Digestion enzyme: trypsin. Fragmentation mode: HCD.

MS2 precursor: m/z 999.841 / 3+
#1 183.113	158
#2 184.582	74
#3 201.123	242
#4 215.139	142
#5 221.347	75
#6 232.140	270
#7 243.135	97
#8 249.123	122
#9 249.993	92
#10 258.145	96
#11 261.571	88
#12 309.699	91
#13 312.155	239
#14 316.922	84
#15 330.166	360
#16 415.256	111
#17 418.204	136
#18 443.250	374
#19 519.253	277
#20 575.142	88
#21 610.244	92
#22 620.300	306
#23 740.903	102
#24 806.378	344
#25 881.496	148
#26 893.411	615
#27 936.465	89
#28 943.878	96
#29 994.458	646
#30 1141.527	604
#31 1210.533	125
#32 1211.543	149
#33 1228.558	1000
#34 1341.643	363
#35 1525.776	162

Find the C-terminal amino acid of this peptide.
Residue: arginine (R).

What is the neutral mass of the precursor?
Evaluating 3 × (m/z − 1.00728) gives 2996.501 Da.

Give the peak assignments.
232.14 -> y2 +GR | 418.20 -> y4 +GE | 519.25 -> y5 +T | 620.30 -> y6 +T | 806.38 -> y7 +W | 893.41 -> y8 +S | 994.46 -> y9 +T | 1141.53 -> y10 +F | 1228.56 -> y11 +S | 1341.64 -> y12 +L | 201.12 -> b2 +LS | 330.17 -> b3 +E | 443.25 -> b4 +I | 183.11 -> b2-H2O | 312.16 -> b3-H2O | 881.50 -> b8-H2O | 1525.78 -> b14-H2O | 415.26 -> a4 | 215.14 -> TI internal | 243.14 -> EI internal | 249.12 -> FT internal | 258.15 -> EK internal

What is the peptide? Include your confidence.
* LSEIIETIEKNDASILSFTSWTTGEGR | 99%

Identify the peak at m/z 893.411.
That's y8 at m/z 893.411, in other words the last 8 residues (SWTTGEGR), charge 1+.

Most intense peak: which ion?
The peak at m/z 1228.558 is assigned to y11, which represents the last 11 residues (SFTSWTTGEGR), charge 1+.